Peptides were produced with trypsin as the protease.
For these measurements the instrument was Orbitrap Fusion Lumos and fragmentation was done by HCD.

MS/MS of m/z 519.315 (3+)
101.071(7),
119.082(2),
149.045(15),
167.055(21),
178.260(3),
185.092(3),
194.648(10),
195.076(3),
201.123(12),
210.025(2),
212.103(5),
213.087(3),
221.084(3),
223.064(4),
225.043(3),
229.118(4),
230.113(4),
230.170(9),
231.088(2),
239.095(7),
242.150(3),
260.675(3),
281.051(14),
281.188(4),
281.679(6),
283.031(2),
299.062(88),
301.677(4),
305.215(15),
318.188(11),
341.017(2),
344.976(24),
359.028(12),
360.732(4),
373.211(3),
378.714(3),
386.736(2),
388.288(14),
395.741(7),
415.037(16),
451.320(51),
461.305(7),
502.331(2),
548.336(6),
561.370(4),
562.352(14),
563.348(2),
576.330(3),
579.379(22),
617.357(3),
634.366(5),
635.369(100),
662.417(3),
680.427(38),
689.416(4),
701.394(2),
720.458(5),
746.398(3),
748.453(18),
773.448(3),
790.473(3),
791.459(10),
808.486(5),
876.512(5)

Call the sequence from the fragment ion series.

From precursor m/z 519.315 and charge 3+, the neutral mass comes to 1554.923 Da.

Starting from water plus a proton (19.018), the y series reads from the C-terminus:
y1 451.320: +432.302 = K(+304.21)
y2 579.379: +128.059 = Q
y3 680.427: +101.048 = T
y4 808.486: +128.059 = Q
Gap between the last y ion and the whole peptide (MH+): 747.44 = an unresolved gap

b ladder as read from the N-terminus, with a proton (1.007) as the base:
b 635.369: +634.362 = an unresolved gap
b 748.453: +113.084 = L/I
b 876.512: +128.059 = Q
Last b ion to MH+ minus water: 661.41 = an unresolved gap

These steps get as far as {634.362}LQTQK[TMTpro], leaving the gaps open. Each L may be isoleucine.

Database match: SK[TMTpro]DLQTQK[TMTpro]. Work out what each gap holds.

634.362 = SK[TMTpro]D (calculated 634.361)
Whole peptide: calculated 1554.923 Da, measured 1554.923.

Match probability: 0.99
Matched peaks:
immonium Q: 101.071
int(DL-CO): 201.123
int(QT-H2O): 212.103
int(DL): 229.118
int(QT): 230.113
int(LQ): 242.150
b2++: 260.675
y2-NH3++: 281.679
whole tag: 305.215
b3++: 318.188
y4-H2O++: 395.741
y1: 451.320
b2-H2O: 502.331
int(K[TMTpro]D): 548.336
y2-H2O: 561.370
y2-NH3: 562.352
y2: 579.379
b3-H2O: 617.357
b3: 635.369
y3-H2O: 662.417
y3: 680.427
a4: 720.458
b4: 748.453
y4-H2O: 790.473
y4-NH3: 791.459
y4: 808.486
b5: 876.512